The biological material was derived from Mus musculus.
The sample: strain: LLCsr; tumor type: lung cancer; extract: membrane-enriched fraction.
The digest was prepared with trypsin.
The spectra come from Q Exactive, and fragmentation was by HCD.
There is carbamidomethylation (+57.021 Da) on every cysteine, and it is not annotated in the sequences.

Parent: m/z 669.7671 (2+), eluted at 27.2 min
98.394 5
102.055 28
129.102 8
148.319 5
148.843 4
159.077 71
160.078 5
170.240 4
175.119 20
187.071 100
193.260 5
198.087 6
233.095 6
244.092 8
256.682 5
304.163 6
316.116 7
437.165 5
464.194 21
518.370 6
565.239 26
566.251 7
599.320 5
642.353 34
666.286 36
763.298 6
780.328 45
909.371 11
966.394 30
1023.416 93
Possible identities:
#1 DAEGGENTTCER: 99%
Modified residues: only the fixed ones
Molecular formula: C49H79N17O25S
Monoisotopic mass: 1337.5154 Da
Intensity explained: 82%
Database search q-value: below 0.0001
Source protein: Nesprin-2 (Syne2, Q6ZWQ0)
Location: 1380-1391
Neutral mass: 1337.520 Da
Labelled peaks:
b2: 187.07
y9: 1023.42
a2: 159.08
y6: 780.33
y5: 666.29
y8: 966.39
imm E: 102.06
y4: 565.24
y3: 464.19
y1: 175.12
y7: 909.37
internal-EN: 244.09
b3: 316.12
y2: 304.16
y6-17: 763.30